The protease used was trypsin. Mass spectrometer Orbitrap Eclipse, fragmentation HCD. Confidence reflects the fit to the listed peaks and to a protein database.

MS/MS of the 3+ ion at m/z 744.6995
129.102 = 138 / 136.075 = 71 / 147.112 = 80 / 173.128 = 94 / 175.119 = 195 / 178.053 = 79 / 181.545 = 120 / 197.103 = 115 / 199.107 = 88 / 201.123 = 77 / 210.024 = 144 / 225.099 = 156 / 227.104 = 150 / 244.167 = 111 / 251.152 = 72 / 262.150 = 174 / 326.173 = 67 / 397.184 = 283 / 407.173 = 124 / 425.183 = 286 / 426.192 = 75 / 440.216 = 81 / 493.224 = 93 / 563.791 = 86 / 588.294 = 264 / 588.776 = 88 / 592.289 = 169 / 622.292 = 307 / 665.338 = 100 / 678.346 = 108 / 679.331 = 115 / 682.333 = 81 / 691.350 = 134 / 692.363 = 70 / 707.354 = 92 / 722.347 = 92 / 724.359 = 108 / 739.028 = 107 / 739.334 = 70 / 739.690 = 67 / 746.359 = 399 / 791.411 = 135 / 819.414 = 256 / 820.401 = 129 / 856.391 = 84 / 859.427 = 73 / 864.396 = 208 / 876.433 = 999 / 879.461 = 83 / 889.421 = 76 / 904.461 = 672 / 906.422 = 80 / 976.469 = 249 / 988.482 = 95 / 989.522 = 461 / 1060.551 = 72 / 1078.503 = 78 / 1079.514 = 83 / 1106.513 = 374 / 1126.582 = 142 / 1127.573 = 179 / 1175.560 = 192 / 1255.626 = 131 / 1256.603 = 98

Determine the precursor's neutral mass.
Neutral mass: 2231.077 Da; formula: (m/z − 1.00728) × 3.

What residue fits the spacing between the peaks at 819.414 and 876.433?
The match is glycine (G): gap 57.019, residue mass 57.021.

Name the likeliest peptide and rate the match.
{"AESHPEVNIEHLGQVVQCSR": "99%"}

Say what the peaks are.
175.119 -> y1, 262.150 -> y2, 493.224 -> y4, 592.289 -> y5, 691.350 -> y6, 819.414 -> y7, 876.433 -> y8, 989.522 -> y9, 1126.582 -> y10, 563.791 -> y10 2+, 1255.626 -> y11, 791.411 -> y14 2+, 904.461 -> y16 2+, 425.183 -> b4, 864.396 -> b8, 1106.513 -> b10, 622.292 -> b11 2+, 707.354 -> b13 2+, 407.173 -> b4-H2O, 397.184 -> a4, 739.028 -> prec-NH3 3+, 197.103 -> internal SH-CO, 199.107 -> internal PE-CO, 225.099 -> internal SH, 227.104 -> internal PE, 251.152 -> internal HL, 326.173 -> internal PEV, 440.216 -> internal PEVN

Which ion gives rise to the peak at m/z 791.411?
m/z 791.411 = y14 2+; the last 14 residues (VNIEHLGQVVQCSR), charge 2+.

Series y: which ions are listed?
y1, y2, y4, y5, y6, y7, y8, y9, y10, y11, y14 and y16.